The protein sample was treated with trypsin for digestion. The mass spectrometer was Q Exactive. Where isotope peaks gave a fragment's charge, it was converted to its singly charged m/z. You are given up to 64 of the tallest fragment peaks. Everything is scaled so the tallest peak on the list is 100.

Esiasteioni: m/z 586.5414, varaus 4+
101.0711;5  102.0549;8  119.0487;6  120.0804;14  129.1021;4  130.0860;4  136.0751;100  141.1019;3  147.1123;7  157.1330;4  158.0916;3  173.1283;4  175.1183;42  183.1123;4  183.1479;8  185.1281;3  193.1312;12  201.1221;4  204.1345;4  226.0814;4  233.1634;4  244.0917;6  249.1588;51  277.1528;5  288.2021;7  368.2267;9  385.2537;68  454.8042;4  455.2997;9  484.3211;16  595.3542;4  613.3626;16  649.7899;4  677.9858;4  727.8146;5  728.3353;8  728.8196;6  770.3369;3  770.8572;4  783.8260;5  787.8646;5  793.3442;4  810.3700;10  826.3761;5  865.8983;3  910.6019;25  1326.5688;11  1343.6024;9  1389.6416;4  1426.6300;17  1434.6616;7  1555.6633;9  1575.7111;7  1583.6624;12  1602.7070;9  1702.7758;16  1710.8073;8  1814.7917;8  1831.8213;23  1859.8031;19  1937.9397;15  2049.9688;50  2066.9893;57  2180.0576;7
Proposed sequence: no confident match